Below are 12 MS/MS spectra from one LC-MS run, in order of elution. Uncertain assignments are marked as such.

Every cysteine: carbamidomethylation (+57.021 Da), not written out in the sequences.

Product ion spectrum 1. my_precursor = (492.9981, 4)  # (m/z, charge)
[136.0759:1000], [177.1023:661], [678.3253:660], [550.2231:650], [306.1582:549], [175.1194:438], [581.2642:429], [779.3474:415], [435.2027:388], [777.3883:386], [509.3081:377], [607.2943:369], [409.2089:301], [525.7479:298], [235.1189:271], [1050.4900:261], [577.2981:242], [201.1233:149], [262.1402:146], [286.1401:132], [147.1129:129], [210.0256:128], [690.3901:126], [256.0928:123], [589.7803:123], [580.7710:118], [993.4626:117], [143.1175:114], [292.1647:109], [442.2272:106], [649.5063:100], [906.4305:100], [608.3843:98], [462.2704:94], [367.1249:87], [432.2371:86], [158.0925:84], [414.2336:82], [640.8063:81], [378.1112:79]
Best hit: YKAVDITQGSEVKDEMR 0.99
PTMs: none; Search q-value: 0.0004
Peaks accounted for:
ion	m/z
Y immonium	136.0759
y1-NH3+	158.0925
y1+	175.1194
int AVD	286.1401
b2+	292.1647
y2+	306.1582
int KAVD	414.2336
y3+	435.2027
b4+	462.2704
y9++	525.7479
y4+	550.2231
b5+	577.2981
y10-H2O++	580.7710
y10-NH3++	581.2642
y10++	589.7803
y5+	678.3253
b6+	690.3901
y6+	777.3883
y7+	906.4305
y8+	993.4626
y9+	1050.4900

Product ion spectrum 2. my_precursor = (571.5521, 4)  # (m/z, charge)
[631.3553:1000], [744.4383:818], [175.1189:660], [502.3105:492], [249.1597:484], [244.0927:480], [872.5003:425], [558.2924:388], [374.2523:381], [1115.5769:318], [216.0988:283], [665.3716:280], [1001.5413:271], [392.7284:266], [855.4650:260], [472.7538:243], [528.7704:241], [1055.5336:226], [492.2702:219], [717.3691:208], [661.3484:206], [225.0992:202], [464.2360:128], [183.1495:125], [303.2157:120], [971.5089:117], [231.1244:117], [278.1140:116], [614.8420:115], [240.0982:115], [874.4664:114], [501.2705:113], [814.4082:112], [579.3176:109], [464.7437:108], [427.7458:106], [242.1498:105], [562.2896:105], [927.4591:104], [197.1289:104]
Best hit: LKHSQAFDQLNEQLEQAKR 0.99
PTMs: none; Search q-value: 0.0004
Peaks accounted for:
ion	m/z
y1+	175.1189
int SQ	216.0988
int HS	225.0992
int QL	242.1498
int DQ	244.0927
y2+	303.2157
y3+	374.2523
y7-H2O++	427.7458
b8++	464.2360
y8-H2O++	492.2702
y8++	501.2705
y4+	502.3105
y9++	558.2924
y10++	614.8420
y5+	631.3553
b6+	665.3716
y6+	744.4383
y7-NH3+	855.4650
y7+	872.5003
b8+	927.4591
y8+	1001.5413
b9+	1055.5336
y9+	1115.5769

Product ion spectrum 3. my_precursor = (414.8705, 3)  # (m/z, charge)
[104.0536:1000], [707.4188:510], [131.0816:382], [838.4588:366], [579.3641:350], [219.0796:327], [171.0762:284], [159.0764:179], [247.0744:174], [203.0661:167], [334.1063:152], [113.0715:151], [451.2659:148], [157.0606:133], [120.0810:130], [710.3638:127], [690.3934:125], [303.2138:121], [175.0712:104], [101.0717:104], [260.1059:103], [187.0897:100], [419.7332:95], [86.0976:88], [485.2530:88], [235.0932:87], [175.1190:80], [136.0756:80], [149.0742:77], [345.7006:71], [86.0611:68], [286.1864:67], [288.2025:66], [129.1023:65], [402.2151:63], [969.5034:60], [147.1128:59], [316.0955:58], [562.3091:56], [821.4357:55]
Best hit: ASDMMQYLRK 0.99
PTMs: none; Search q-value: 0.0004
Peaks accounted for:
ion	m/z
L/I immonium	86.0976
Q immonium	101.0717
M immonium	104.0536
y1-H2O+	129.1023
a2+	131.0816
Y immonium	136.0756
y1+	147.1128
b2+	159.0764
int SD-CO	175.0712
int SD	203.0661
int DM-CO	219.0796
int DM	247.0744
int MQ	260.1059
y2-NH3+	286.1864
y2+	303.2138
int SDM-H2O	316.0955
int SDM	334.1063
y5-NH3++	345.7006
y6++	419.7332
y7++	485.2530
y4+	579.3641
y5-NH3+	690.3934
y5+	707.4188
y6-NH3+	821.4357
y6+	838.4588
y7+	969.5034

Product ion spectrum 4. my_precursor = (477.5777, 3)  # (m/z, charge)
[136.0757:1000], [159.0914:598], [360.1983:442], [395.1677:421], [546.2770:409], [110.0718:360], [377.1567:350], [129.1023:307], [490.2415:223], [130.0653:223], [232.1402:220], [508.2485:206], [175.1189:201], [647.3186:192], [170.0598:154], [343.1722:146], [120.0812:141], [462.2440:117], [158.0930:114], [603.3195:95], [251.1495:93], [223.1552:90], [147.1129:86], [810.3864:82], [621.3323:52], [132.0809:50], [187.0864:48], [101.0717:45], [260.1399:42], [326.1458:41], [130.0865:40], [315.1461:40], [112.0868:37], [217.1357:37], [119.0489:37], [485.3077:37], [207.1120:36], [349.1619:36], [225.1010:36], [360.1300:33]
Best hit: EQHIIYTWQGR 0.99
PTMs: none; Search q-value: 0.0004
Peaks accounted for:
ion	m/z
Q immonium	101.0717
H immonium	110.0718
R-NH3 immonium	112.0868
Y immonium	136.0757
y1-NH3+	158.0930
W immonium	159.0914
y1+	175.1189
int HI-CO	223.1552
y2+	232.1402
int HI	251.1495
int WQ	315.1461
y3-NH3+	343.1722
y3+	360.1983
b3-H2O+	377.1567
b3+	395.1677
y7++	462.2440
b4-H2O+	490.2415
b4+	508.2485
y4+	546.2770
b5-H2O+	603.3195
b5+	621.3323
y5+	647.3186
y6+	810.3864

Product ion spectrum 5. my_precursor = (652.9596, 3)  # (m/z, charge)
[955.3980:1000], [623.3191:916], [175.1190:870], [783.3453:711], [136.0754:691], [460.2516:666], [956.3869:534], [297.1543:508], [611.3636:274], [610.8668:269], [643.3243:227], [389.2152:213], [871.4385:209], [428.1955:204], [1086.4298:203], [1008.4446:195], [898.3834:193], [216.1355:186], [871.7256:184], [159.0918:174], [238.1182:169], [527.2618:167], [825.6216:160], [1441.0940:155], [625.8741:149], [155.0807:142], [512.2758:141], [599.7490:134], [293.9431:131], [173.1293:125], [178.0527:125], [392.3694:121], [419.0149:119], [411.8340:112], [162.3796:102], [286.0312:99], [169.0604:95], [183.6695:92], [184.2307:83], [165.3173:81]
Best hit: SKPGAAMVEMGDCYAVDR 0.99
PTMs: only the fixed ones; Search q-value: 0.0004
Peaks accounted for:
ion	m/z
Y immonium	136.0754
int PG	155.0807
y1+	175.1190
b2+	216.1355
int PGAA	297.1543
y3+	389.2152
int PGAAM	428.1955
y4+	460.2516
b6+	512.2758
int PGAAMV	527.2618
y5+	623.3191
b7+	643.3243
y6+	783.3453
b9+	871.4385
y7+	898.3834
y8+	955.3980
y9+	1086.4298

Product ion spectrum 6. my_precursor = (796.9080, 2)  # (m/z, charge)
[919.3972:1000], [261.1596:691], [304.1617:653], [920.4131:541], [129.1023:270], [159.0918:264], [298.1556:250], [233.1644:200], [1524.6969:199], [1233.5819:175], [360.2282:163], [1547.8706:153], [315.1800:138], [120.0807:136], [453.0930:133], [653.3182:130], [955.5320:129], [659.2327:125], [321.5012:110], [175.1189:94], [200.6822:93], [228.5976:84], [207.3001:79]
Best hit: IFVWKGPSASTDER 0.90
PTMs: none; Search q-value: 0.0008
Peaks accounted for:
ion	m/z
F immonium	120.0807
W immonium	159.0918
y1+	175.1189
a2+	233.1644
b2+	261.1596
y2+	304.1617
int WK	315.1800
b3+	360.2282
y11+	1233.5819

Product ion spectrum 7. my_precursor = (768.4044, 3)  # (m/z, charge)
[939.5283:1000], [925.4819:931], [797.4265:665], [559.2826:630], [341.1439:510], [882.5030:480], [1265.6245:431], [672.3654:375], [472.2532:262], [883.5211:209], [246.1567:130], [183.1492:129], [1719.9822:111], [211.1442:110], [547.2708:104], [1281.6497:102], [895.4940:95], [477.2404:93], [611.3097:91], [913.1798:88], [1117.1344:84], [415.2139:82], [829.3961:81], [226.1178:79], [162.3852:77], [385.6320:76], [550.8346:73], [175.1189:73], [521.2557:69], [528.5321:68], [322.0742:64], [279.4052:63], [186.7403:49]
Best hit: ALRVNAGDQPGADVGPLISPEAR 0.90
PTMs: none; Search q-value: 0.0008
Peaks accounted for:
ion	m/z
y1+	175.1189
int PL-CO	183.1492
int PL	211.1442
int QP	226.1178
y2+	246.1567
int DQP	341.1439
y4+	472.2532
y5+	559.2826
y6+	672.3654
b8+	797.4265
y8+	882.5030
b9+	925.4819
y9+	939.5283
b13+	1265.6245

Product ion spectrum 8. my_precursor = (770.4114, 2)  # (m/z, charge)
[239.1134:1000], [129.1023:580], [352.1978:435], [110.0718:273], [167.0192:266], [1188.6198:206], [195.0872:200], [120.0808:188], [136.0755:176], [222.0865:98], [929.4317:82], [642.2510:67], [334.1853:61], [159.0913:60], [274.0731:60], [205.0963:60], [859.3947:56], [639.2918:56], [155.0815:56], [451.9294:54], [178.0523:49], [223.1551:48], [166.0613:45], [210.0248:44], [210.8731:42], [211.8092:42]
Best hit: THLPGFVEQAAELK 0.60; alternatively something unlisted 0.40
Peaks accounted for:
ion	m/z
H immonium	110.0718
F immonium	120.0808
y1-H2O+	129.1023
int PG	155.0815
int GF	205.0963
b2+	239.1134
b3-H2O+	334.1853
b3+	352.1978
y11+	1188.6198

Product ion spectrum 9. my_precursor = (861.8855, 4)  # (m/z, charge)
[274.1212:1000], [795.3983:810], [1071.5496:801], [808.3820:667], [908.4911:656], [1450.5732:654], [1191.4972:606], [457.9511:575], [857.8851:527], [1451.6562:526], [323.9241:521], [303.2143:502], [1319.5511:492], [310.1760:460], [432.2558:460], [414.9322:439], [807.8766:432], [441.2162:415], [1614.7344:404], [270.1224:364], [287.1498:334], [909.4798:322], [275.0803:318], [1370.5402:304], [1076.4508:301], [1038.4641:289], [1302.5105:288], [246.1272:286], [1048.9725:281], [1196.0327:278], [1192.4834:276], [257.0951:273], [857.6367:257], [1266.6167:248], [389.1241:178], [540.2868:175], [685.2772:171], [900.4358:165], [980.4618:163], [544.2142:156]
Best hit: QWQCTTHLCDGVCAIYGEGHYITFDEKR 0.60; alternatively something unlisted 0.40
Peaks accounted for:
ion	m/z
a2+	287.1498
y2+	303.2143
y3+	432.2558
b11-H2O++	685.2772
y6+	795.3983
y13++	807.8766
y13++ 13C	808.3820
prec-NH3++++	857.6367
prec-NH3++++ 13C	857.8851
y7+	908.4911
b8-NH3+	1038.4641
y8+	1071.5496
b11-NH3+	1370.5402
y13+	1614.7344
Further peaks fit a co-eluting peptide: LCMQDDCNFVMYK/2 at m/z 862.35, with b2+ 274.1212, y2+ 310.1760, y3+ 441.2162, y4+ 540.2868, y8+ 1076.4508, y11+ 1450.5732

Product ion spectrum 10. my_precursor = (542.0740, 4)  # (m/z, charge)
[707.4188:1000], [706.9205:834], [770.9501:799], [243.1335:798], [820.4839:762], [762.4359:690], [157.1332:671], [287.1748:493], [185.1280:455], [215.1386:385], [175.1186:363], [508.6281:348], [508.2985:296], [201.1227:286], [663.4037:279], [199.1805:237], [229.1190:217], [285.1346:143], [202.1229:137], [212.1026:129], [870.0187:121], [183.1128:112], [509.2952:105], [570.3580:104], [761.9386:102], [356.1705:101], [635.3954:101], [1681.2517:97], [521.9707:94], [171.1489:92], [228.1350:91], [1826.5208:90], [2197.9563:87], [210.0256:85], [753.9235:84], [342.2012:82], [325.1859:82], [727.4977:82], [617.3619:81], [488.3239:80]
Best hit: ALLEVVQSGGKNIELAVIRR 0.90
PTMs: none; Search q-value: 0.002
Peaks accounted for:
ion	m/z
a2+	157.1332
y1+	175.1186
b2+	185.1280
int EV-CO	201.1227
int LE-CO	215.1386
int VQ	228.1350
int EV	229.1190
int LE	243.1335
int LEV	342.2012
y12++	663.4037
y13++	706.9205
y13++ 13C	707.4188
y6+	727.4977
y14-H2O++	761.9386
y14-NH3++	762.4359
y14++	770.9501
y15++	820.4839
y16++	870.0187

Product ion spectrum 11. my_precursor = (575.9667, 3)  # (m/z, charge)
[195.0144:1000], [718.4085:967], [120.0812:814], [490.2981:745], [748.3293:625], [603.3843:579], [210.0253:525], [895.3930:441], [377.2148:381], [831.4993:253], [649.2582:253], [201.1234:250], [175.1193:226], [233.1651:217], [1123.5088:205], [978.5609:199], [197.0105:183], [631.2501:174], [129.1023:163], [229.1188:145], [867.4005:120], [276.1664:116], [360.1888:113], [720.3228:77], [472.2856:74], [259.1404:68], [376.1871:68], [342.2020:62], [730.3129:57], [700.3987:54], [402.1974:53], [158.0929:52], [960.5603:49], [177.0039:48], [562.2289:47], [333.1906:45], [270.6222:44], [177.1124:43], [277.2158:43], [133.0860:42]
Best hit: KGTDCSVFIDILTTR 0.99
PTMs: only the fixed ones; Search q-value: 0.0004
Peaks accounted for:
ion	m/z
F immonium	120.0812
y1-NH3+	158.0929
y1+	175.1193
int ID-CO	201.1234
int ID	229.1188
y2-NH3+	259.1404
y2+	276.1664
int IDI	342.2020
y3-NH3+	360.1888
int FID	376.1871
y3+	377.2148
b4+	402.1974
y4-H2O+	472.2856
y4+	490.2981
b5+	562.2289
y5+	603.3843
b6-H2O+	631.2501
b6+	649.2582
y6-H2O+	700.3987
y6+	718.4085
b7-H2O+	730.3129
b7+	748.3293
y7+	831.4993
a8+	867.4005
b8+	895.3930
y8+	978.5609
b10+	1123.5088

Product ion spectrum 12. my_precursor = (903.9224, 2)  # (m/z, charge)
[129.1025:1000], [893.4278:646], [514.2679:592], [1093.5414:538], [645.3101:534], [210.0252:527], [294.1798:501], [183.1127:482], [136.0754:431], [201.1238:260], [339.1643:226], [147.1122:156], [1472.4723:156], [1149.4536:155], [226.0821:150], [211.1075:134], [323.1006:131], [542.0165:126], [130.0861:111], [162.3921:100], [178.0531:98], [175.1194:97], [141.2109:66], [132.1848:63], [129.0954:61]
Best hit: EVQNNESITFMGYFK 0.90
PTMs: none; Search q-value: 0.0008
Peaks accounted for:
ion	m/z
y1-H2O+	129.1025
y1-NH3+	130.0861
Y immonium	136.0754
y1+	147.1122
a2+	201.1238
b2-H2O+	211.1075
y2+	294.1798
b3-H2O+	339.1643
y4+	514.2679
y5+	645.3101
y7+	893.4278
y9+	1093.5414

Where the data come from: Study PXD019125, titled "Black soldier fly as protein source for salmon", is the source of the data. The origin of the sample is Salmo salar. Recorded for this sample: material: skin mucus; time: 7 weeks of feeding. Proteolytic enzyme: trypsin. Recorded with HCD fragmentation (instrument: Q Exactive).